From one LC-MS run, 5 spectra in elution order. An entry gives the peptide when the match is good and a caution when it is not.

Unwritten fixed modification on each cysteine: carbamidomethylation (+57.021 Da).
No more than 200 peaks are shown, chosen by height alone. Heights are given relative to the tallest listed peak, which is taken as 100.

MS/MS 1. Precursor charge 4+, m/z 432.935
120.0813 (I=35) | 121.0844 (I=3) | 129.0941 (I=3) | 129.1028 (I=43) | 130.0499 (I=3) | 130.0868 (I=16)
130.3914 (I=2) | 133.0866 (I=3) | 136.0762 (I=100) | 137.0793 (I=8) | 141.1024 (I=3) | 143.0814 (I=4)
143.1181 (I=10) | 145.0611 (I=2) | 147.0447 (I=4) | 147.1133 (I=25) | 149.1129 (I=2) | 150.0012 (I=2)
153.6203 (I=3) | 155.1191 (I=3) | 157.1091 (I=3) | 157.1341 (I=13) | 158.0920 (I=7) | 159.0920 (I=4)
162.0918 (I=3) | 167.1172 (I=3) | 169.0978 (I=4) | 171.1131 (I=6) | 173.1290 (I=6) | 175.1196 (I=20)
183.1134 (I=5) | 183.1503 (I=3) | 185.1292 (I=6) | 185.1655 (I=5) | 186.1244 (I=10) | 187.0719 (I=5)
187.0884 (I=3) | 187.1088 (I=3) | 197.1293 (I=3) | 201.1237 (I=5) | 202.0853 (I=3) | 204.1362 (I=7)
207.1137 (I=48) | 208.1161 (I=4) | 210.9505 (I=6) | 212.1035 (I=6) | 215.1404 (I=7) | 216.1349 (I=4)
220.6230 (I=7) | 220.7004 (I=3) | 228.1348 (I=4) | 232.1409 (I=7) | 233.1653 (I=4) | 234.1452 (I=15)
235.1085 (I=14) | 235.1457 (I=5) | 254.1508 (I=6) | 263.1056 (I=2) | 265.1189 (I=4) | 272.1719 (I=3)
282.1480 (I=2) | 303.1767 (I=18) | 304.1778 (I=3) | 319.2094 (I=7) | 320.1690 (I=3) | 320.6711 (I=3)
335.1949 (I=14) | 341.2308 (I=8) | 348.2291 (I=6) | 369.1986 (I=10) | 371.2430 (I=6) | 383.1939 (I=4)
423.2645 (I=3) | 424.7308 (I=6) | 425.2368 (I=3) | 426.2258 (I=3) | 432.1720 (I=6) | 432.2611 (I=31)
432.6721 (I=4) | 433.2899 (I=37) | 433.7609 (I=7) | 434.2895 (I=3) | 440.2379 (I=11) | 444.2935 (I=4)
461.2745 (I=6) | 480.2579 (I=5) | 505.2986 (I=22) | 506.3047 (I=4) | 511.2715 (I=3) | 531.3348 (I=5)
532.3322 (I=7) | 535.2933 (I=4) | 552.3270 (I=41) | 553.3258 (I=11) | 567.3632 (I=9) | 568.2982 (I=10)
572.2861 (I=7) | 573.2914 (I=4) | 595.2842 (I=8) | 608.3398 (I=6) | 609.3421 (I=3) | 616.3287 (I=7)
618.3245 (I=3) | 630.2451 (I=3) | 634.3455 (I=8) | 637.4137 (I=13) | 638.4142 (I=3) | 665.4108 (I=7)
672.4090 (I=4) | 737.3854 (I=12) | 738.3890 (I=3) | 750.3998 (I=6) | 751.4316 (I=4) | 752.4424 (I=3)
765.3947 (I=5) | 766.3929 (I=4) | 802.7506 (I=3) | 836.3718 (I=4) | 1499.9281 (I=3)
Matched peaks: nothing assigned
Possible identities: not identified

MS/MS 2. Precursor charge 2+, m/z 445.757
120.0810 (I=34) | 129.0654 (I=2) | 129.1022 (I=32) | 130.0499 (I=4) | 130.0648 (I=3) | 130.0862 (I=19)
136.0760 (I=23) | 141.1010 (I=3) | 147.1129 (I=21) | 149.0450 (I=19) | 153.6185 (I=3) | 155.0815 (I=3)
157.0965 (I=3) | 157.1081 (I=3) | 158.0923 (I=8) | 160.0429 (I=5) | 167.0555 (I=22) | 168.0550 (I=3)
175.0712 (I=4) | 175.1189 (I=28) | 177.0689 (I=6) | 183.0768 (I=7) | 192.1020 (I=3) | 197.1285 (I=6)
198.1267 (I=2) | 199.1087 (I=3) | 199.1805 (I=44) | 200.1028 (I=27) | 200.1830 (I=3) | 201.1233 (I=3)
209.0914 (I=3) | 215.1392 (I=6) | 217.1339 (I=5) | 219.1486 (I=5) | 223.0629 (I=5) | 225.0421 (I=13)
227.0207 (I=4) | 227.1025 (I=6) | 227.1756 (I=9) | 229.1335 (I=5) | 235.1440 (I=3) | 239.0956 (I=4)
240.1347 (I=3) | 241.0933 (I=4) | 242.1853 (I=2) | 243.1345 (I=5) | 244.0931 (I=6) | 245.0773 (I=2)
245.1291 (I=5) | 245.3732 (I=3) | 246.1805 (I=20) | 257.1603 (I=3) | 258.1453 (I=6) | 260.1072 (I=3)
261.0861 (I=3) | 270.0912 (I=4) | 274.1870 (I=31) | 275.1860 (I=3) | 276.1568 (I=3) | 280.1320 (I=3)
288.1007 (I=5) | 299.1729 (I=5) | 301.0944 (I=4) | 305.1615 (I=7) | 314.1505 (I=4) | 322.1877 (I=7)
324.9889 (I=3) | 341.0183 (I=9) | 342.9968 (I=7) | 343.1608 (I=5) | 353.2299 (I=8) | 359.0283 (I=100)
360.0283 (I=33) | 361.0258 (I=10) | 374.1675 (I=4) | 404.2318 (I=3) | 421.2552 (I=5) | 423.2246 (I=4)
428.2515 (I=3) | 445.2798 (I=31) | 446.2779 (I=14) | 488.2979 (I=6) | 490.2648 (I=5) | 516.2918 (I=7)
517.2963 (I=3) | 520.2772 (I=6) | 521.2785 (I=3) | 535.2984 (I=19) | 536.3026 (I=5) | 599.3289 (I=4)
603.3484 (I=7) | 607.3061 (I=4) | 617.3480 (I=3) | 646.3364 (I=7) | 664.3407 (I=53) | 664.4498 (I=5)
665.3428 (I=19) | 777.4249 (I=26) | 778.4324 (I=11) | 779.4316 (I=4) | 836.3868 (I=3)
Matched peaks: 175.1189 (y1) | 322.1877 (y2) | 421.2552 (y3) | 535.2984 (y4) | 664.3407 (y5) | 777.4249 (y6) | 227.1756 (b2) | 157.1081 (y1-H2O) | 158.0923 (y1-NH3) | 305.1615 (y2-NH3) | 404.2318 (y3-NH3) | 646.3364 (y5-H2O) | 199.1805 (a2) | 343.1608 (internal ENV) | 120.0810 (imm F) | 200.1830 (a2 13C) | 536.3026 (y4 13C) | 665.3428 (y5 13C) | 778.4324 (y6 13C) | 779.4316 (y6 13C2)
Possible identities: {"ILENVFR": "98%"}

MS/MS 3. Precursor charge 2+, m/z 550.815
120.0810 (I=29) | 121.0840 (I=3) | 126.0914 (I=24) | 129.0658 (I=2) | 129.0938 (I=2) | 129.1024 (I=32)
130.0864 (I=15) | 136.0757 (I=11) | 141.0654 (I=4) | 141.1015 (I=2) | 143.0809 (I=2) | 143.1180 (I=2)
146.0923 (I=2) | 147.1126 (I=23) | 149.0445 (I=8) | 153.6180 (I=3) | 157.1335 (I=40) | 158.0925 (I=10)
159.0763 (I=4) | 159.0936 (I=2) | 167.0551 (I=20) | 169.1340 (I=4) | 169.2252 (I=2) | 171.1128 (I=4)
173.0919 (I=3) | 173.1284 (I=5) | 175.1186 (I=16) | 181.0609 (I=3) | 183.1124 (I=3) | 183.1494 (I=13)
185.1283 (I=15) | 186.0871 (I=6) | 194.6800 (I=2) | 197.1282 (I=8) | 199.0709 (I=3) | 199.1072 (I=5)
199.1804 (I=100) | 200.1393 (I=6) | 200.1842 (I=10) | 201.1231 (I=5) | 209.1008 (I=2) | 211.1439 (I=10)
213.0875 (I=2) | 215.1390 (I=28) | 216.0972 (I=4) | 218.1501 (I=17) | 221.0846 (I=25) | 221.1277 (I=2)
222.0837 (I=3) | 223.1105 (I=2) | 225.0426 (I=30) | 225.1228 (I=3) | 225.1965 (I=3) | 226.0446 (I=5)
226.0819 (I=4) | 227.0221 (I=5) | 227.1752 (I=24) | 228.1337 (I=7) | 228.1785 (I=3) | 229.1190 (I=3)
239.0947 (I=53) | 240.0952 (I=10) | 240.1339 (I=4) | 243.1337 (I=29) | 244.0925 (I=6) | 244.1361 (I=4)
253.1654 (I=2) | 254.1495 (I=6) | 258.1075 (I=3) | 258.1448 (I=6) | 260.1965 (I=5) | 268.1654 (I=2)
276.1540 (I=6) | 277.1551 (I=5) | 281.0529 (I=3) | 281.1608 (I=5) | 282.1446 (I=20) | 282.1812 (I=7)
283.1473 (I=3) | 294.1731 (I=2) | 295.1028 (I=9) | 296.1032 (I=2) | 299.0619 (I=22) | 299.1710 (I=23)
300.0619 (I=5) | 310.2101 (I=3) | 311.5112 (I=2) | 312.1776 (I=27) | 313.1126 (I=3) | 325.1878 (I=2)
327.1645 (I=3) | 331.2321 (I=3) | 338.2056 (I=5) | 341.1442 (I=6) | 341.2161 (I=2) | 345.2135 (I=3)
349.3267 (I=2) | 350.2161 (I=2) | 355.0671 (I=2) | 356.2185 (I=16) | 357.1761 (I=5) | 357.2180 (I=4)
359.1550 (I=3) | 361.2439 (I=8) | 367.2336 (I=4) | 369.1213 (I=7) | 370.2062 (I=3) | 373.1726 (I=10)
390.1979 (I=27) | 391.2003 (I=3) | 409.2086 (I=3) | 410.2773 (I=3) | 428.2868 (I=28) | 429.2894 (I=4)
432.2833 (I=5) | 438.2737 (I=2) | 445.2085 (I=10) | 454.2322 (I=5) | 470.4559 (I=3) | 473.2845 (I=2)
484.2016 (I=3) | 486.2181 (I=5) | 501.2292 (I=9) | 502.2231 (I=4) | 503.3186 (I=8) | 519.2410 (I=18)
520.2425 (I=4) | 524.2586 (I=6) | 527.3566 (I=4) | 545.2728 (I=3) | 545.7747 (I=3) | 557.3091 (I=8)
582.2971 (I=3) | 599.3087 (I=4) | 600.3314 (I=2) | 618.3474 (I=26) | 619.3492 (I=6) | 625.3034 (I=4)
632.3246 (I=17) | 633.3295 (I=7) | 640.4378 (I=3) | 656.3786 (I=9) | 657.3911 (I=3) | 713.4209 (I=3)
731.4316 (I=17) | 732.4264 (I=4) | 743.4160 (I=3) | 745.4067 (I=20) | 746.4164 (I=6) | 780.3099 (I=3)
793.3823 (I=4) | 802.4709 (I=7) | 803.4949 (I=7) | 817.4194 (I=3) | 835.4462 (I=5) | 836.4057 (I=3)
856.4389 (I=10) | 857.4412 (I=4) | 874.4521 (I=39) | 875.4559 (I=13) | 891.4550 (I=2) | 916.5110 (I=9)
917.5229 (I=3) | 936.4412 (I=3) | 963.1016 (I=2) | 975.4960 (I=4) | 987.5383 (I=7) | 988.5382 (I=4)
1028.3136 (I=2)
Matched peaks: 147.1126 (y1) | 276.1540 (y2) | 390.1979 (y3) | 519.2410 (y4) | 632.3246 (y5) | 745.4067 (y6) | 874.4521 (y7) | 987.5383 (y8) | 227.1752 (b2) | 356.2185 (b3) | 129.1024 (y1-H2O) | 130.0864 (y1-NH3) | 258.1448 (y2-H2O) | 373.1726 (y3-NH3) | 501.2292 (y4-H2O) | 856.4389 (y7-H2O) | 338.2056 (b3-H2O) | 199.1804 (a2) | 357.1761 (internal LEN) | 486.2181 (internal LENE) | 200.1842 (a2 13C) | 228.1785 (b2 13C) | 391.2003 (y3 13C) | 520.2425 (y4 13C) | 633.3295 (y5 13C) | 746.4164 (y6 13C) | 857.4412 (y7-H2O 13C) | 875.4559 (y7 13C) | 988.5382 (y8 13C)
Possible identities: {"IIELLENEK": "99%"}

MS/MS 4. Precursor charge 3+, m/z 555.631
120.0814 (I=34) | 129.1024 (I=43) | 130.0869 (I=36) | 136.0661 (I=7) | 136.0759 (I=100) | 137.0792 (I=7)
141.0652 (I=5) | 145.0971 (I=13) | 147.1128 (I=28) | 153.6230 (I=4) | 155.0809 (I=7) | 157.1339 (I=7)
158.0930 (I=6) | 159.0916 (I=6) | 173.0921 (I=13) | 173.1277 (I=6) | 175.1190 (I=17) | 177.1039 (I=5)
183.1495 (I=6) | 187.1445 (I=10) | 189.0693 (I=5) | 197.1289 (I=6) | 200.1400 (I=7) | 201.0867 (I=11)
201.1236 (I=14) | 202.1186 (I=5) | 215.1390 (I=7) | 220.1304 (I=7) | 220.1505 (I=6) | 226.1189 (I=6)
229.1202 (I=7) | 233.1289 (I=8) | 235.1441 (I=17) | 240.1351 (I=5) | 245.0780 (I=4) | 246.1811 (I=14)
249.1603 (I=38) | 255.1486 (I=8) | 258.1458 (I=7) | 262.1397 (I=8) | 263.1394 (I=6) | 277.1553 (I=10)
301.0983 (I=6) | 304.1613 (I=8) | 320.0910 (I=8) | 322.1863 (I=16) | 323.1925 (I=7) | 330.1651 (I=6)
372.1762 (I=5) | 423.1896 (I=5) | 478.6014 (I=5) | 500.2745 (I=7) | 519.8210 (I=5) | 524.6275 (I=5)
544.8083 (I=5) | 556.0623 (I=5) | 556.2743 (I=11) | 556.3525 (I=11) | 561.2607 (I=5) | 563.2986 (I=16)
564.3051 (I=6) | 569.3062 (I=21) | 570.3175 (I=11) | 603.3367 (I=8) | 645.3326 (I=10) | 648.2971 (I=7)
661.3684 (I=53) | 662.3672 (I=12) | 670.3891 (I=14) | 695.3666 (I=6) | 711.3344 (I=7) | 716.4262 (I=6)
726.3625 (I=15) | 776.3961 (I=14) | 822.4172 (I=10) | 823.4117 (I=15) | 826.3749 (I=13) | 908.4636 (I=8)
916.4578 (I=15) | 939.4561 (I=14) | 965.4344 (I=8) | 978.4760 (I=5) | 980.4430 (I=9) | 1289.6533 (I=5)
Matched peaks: 147.1128 (y1) | 246.1811 (y2) | 173.1277 (y3++) | 603.3367 (y5) | 716.4262 (y6) | 1289.6533 (y11) | 645.3326 (y11++) | 776.3961 (y13++) | 277.1553 (b2) | 129.1024 (y1-H2O) | 130.0869 (y1-NH3) | 249.1603 (a2) | 372.1762 (internal LEE) | 500.2745 (internal EKLE) | 136.0759 (imm Y) | 137.0792 (imm Y 13C)
Possible identities: {"LYVSDNEKLEEVVK": "95%"}

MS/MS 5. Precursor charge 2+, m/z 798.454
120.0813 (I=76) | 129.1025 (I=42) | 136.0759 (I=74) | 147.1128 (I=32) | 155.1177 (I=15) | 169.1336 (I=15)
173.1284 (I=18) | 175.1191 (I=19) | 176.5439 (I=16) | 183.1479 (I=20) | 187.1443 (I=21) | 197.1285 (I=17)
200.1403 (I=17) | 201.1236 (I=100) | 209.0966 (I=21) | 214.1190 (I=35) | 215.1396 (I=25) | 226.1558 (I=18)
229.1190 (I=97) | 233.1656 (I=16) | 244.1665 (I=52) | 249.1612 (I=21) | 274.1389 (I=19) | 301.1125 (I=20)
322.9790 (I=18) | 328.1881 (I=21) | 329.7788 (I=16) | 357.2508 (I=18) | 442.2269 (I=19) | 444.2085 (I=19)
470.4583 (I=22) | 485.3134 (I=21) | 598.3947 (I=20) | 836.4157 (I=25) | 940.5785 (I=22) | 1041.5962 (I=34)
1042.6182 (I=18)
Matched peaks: 147.1128 (y1) | 244.1665 (y2) | 357.2508 (y3) | 485.3134 (y4) | 598.3947 (y5) | 1041.5962 (y9) | 229.1190 (b2) | 328.1881 (b3) | 442.2269 (b4) | 129.1025 (y1-H2O) | 226.1558 (y2-H2O) | 201.1236 (a2) | 444.2085 (internal TENV)
Possible identities: {"DLVNITENVIQLPK": "99%"}

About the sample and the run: Conditions of this sample: organism: Clostridium kluyveri-dominated enrichment culture; material: cell pellet; medium: mineral medium. The sample was digested using trypsin. The instrument was Q Exactive, and the fragmentation method was HCD.